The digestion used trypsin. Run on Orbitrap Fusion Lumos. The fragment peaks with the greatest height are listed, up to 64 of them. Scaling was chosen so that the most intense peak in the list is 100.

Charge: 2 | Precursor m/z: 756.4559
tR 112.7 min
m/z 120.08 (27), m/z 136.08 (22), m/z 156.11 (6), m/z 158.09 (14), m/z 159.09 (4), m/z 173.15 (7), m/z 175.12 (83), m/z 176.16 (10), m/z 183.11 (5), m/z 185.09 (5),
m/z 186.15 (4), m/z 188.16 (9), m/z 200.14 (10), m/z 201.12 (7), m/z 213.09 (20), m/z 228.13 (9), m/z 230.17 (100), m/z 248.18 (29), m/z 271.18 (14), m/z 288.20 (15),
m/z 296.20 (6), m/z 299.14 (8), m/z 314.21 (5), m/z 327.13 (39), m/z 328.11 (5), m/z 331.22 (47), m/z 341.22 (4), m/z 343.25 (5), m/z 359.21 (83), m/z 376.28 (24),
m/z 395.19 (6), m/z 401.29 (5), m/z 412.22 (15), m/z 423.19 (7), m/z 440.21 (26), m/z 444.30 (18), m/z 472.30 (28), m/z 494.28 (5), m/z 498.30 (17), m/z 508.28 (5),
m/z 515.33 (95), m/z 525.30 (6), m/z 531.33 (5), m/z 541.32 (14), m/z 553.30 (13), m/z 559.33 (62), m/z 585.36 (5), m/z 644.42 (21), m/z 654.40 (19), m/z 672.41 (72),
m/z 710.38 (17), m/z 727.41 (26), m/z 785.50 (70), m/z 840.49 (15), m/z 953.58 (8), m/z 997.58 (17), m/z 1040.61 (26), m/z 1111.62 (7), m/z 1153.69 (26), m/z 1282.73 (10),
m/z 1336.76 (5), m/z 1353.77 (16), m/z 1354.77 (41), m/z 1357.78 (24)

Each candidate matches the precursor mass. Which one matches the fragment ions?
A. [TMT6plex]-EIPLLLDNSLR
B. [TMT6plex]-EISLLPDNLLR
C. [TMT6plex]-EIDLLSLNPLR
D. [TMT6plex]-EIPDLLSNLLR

Option: B; peptide: [TMT6plex]-EISLLPDNLLR. Matching b and y ions: 6 for A, 16 for B, 6 for C and 10 for D.

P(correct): 99%
Assigned peaks: 230.17: tag ion; 515.33: y(4); 175.12: y(1); 359.21: b(1); 672.41: b(4); 785.50: b(5); 559.33: b(3); 331.22: a(1); 327.13: int. PDN; 472.30: b(2); 440.21: int. LPDN; 1153.69: y(10); 727.41: y(6); 1040.61: y(9); 644.42: a(4); 213.09: int. PD; 654.40: b(4)-H2O; 444.30: a(2); 498.30: y(4)-NH3; 997.58: b(7); 710.38: y(6)-NH3; 288.20: y(2); 840.49: y(7); 158.09: y(1)-NH3; 541.32: b(3)-H2O; 271.18: y(2)-NH3; 553.30: int. PDNLL; 200.14: int. NL-CO; 228.13: int. NL; 953.58: y(8); 201.12: int. IS; 1111.62: b(8); 296.20: int. ISL-H2O; 401.29: y(3); 185.09: int. PD-CO; 314.21: int. ISL; 531.33: a(3); 183.11: int. IS-H2O; 341.22: int. NLL